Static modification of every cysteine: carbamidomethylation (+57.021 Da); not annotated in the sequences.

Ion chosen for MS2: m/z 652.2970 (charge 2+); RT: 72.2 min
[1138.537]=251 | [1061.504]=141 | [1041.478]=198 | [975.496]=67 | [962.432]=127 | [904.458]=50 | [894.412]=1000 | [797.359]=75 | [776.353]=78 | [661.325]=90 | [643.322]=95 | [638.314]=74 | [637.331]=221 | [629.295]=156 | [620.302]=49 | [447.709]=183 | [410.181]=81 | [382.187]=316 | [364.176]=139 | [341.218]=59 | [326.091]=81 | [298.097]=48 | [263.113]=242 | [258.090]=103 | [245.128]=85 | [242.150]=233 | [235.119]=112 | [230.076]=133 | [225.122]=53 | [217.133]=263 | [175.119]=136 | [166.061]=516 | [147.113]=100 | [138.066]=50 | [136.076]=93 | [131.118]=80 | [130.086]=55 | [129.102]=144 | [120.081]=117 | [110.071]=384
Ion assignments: y1 +R (175.119), y5 (637.331), y6 +C (797.359), y7 +P (894.412), y7(2+) (447.709), y8 +F (1041.478), y9 +P (1138.537), b1 +(+27.99)-H (166.061), b2 +P (263.113), b3 +F (410.181), y5-NH3 (620.302), a1 (138.066), a2 (235.119), a3 (382.187), int. PF-CO (217.133), int. PF (245.128), int. PC (258.090), Imm-H (110.071), Imm-F (120.081), Imm-Y (136.076)
Candidate peptides: {"(+27.99)-HPFPCPTTYR": "90%"}
Modifications: formylation on the N-terminus | Formula: C59H82N16O16S | Calculated mass: 1302.5815 Da | Precursor mass error: -1.6 ppm | Matched intensity: 69% | Backbone bonds with an ion: 6 of 9 | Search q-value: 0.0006 | Protein: NADPH--cytochrome P450 reductase (Por, P37040) | Residues: 359-368 | Protein's organism: Mus musculus | Measured neutral mass: 1302.579 Da

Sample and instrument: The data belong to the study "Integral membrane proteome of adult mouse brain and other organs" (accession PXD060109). Sample from Mus musculus. Experimental condition: genotype: wild type; material: kidney; extract: integral membrane fraction (carbonate-extracted); time: adult. Protease used: trypsin.